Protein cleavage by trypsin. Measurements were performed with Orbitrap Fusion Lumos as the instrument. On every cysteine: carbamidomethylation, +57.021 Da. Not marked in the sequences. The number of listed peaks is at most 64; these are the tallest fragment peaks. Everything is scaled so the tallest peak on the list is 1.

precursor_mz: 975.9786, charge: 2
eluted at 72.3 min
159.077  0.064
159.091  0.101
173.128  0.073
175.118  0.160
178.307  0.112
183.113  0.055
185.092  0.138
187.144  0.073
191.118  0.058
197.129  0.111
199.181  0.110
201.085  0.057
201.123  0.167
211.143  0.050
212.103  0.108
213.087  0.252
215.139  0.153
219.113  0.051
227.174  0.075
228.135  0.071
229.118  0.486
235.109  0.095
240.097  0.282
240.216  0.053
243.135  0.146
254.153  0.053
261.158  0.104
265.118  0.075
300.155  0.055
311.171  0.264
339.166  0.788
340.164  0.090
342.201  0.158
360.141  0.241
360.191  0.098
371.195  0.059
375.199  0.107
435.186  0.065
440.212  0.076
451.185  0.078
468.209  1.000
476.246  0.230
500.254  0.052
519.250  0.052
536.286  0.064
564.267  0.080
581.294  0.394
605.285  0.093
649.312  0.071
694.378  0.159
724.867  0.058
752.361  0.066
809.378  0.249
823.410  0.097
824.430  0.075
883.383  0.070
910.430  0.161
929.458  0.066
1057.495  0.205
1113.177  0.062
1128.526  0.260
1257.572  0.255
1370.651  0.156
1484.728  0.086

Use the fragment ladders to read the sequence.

With a charge of 2+, the precursor at m/z 975.9786 amounts to 1949.943 Da as a neutral molecule.

y ladder, read from the C-terminal end, beginning with water plus a proton (19.018):
y2 261.158: +242.140 = a gap that could be E + L/I, or K + N
y3 375.199: +114.041 = N
y4 476.246: +101.047 = T
y5 605.285: +129.039 = E
y6 752.361: +147.076 = F
y7 809.378: +57.017 = G
y8 910.430: +101.052 = T
y9 1057.495: +147.065 = F
y10 1128.526: +71.031 = A
y11 1257.572: +129.046 = E
y12 1370.651: +113.079 = L/I
Delta (MH+ - last y): 580.30 = a gap (residues unknown)

b series, read from the N-terminus, beginning at a proton (1.007):
b(n) 240.097: +239.090 = a gap (residues unknown)
b(n) 339.166: +99.069 = V
b(n) 468.209: +129.043 = E
b(n) 581.294: +113.085 = L/I
b(n) 694.378: +113.084 = L/I
b(n) 823.410: +129.032 = E

Combined: [gap 239.090]VELLEAFTGFETN[gap 242.140]. These steps give only the mass of each gap. Any L could be I.

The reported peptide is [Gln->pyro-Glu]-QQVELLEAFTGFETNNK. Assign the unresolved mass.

239.090 Da is [Gln->pyro-Glu]-QQ, whose residues add up to 239.091.
242.140 Da is NK, whose residues add up to 242.138.
Its calculated mass is 1949.937 Da, and the precursor gives 1949.943.

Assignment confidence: 99%
Ion assignments: 468.209 (b4), 339.166 (b3), 229.118 (internal VE), 581.294 (b5), 240.097 (b2), 311.171 (a3), 1128.526 (y10), 1257.572 (y11), 809.378 (y7), 476.246 (y4), 1057.495 (y9), 201.123 (internal VE-CO), 910.430 (y8), 694.378 (b6), 342.201 (internal VEL), 1370.651 (y12), 215.139 (internal EL-CO), 243.135 (internal EL), 199.181 (internal LL-CO), 212.103 (a2), 375.199 (y3), 261.158 (y2), 823.410 (b7), 605.285 (y5), 564.267 (b5-NH3), 451.185 (b4-NH3), 440.212 (a4), 227.174 (internal LL), 228.135 (internal QV), 752.361 (y6), 435.186 (internal TGFE), 159.077 (internal TG), 191.118 (internal AF-CO), 201.085 (internal EA), 219.113 (internal AF)